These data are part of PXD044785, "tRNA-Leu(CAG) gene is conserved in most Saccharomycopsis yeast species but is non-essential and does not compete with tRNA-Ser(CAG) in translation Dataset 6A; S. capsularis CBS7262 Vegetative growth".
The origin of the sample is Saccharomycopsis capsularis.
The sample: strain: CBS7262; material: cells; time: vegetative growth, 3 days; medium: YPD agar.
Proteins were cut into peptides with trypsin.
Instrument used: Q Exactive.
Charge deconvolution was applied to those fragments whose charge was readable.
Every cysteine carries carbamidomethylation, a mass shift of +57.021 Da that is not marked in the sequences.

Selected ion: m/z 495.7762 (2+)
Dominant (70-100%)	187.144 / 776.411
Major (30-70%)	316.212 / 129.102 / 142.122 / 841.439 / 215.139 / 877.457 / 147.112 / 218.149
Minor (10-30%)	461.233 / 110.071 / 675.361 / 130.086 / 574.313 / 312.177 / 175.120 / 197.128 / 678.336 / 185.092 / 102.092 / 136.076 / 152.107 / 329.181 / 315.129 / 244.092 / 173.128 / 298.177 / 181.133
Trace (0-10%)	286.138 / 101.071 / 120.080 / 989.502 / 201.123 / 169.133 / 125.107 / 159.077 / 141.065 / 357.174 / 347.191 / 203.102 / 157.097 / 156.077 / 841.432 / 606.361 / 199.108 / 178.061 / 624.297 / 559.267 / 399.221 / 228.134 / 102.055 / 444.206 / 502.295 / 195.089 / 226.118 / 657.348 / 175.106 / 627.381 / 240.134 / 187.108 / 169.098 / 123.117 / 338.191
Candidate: ITTTINEAK, 0.99
Calculated monoisotopic mass: 989.5393 Da | Mass error: -1.5 ppm | Intensity explained: 58% | Bonds covered: 8 of 8 | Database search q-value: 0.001 | Protein match: DNA-directed RNA polymerase subunit (I7AW10) | Measured neutral mass: 989.538 Da | Stretches of unproven order: none
Fragment matches:
187.14	a2
776.41	y7
129.10	y1-H2O
215.14	b2
877.46	y8
147.11	y1
218.15	y2
461.23	y4
675.36	y6
130.09	y1-NH3
574.31	y5
197.13	b2-H2O
185.09	int TT-H2O
329.18	y3-H2O
315.13	int NEA
244.09	int NE
298.18	b3-H2O
201.12	y2-NH3
357.17	int INE
347.19	y3
203.10	int TT
399.22	b4-H2O
228.13	int IN
102.06	E immonium
444.21	y4-NH3
657.35	y6-H2O
175.11	int TT-CO
338.19	y6++